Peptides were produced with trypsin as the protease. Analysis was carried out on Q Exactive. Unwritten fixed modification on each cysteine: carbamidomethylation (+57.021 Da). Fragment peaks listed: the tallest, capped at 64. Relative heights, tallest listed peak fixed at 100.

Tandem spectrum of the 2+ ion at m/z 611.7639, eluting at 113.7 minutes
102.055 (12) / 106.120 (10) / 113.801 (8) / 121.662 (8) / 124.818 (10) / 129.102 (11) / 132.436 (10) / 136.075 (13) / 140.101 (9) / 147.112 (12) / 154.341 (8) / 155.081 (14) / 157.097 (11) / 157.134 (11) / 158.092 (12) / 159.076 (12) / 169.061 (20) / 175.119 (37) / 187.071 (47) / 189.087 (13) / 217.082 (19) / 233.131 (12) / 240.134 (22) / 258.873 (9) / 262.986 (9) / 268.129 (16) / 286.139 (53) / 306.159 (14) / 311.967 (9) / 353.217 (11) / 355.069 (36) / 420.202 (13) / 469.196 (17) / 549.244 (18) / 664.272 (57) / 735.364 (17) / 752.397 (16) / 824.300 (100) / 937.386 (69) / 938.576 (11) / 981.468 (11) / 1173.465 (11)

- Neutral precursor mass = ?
  By the relation M = (m/z − 1.00728) × 2, M is 1221.513 Da.

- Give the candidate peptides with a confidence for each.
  {"EGVLCDENMR": "firm, 99%"}

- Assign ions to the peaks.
  a1+ at 102.055, int. GV-CO at 129.102, int. GV at 157.097, y1-NH3+ at 158.092, a2+ at 159.076, b2-H2O+ at 169.061, y1+ at 175.119, b2+ at 187.071, b3-H2O+ at 268.129, b3+ at 286.139, y2+ at 306.159, y3+ at 420.202, y7++ at 469.196, y4+ at 549.244, y5+ at 664.272, y6+ at 824.300, y7+ at 937.386

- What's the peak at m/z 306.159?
  The annotation at m/z 306.159 is y2+, which stands for the last 2 residues (MR), charge 1+.

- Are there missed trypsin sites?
  Zero.

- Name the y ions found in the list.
  y1, y2, y3, y4, y5, y6 and y7.

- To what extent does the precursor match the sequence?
  The deviation from the calculated m/z of 611.7632 is +1.2 ppm.